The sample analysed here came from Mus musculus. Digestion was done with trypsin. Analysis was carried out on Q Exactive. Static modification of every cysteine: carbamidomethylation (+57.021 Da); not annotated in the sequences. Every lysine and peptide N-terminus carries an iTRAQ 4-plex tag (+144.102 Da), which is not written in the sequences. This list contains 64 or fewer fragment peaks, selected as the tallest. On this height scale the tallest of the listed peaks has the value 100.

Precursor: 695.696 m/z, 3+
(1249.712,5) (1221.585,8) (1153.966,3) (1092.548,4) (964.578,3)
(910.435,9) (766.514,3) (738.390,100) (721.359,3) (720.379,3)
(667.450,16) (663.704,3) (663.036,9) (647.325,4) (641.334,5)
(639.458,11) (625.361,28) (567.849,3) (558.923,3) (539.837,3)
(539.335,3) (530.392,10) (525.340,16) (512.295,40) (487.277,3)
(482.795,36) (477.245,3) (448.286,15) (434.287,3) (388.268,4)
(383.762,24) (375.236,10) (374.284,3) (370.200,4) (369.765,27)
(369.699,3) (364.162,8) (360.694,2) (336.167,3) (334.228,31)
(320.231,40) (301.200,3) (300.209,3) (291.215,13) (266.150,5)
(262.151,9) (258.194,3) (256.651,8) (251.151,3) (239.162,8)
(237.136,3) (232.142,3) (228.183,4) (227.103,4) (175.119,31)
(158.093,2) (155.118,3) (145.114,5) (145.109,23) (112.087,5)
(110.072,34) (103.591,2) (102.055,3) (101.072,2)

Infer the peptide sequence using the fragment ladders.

Precursor (3+) at m/z 695.696: neutral mass 2084.066 Da.

The y-ion series, read from the C-terminus, with a start of 19.018 (water plus a proton):
y1 175.119: +156.101 = R
y2 262.151: +87.032 = S
y3 375.236: +113.085 = L/I
y4 512.295: +137.059 = H
y5 641.334: +129.039 = E
y6 738.390: +97.056 = P
y8 910.435: +172.045 = maybe D + G; order not shown
Intact peptide (MH+) less the final y ion: 1174.64 = a gap of unknown composition

Reading the b ions from the N-terminus, with a proton (1.007) as the start:
b1 258.194: +257.187 = L/I with the terminal +144.10
b2 530.392: +272.198 = K(+144.10)
b3 667.450: +137.058 = H
b4 766.514: +99.064 = V

Across the two ladders, b 766.514 to the complement of y 910.435: 409.13 = a gap of unknown composition

These singly charged ions give only part of the sequence: LKHV[gap 409.13][gap 172.045]PEHLSR. L stands for leucine or isoleucine, which have the same mass.

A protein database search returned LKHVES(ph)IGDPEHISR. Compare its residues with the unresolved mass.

409.13: ES(ph)I, 409.125 by calculation
172.045: GD, 172.048 by calculation
Peptide mass: 2084.066 Da (calculated).

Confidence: 99%
Peak labels:
  738.390 y6
  512.295 y4
  482.795 b6-H3PO4^2+
  110.072 imm(H)
  334.228 b3^2+
  175.119 y1
  625.361 b9-H3PO4^2+
  383.762 b4^2+
  145.109 intact tag
  667.450 b3
  448.286 b5^2+
  639.458 a3
  375.236 y3
  530.392 b2
  663.036 p-H3PO4^3+
  262.151 y2
  910.435 y8
  256.651 y4^2+
  1221.585 y11-H3PO4
  364.162 int(PEH)
  112.087 imm(R-NH3)
  641.334 y5
  1249.712 b9-H3PO4
  1092.548 y10-H3PO4
  227.103 int(PE)
  964.578 b6-H3PO4
  567.849 b8-H3PO4^2+
  102.055 imm(E)
  369.699 y6^2+
  766.514 b4
  721.359 y6-NH3
  539.837 b7-H3PO4^2+ isotope
  720.379 y6-H2O
  237.136 int(HV)
  251.151 int(HI)
  539.335 b7-H3PO4^2+
  477.245 int(PEHI)
  258.194 b1
  360.694 y6-H2O^2+
  158.093 y1-NH3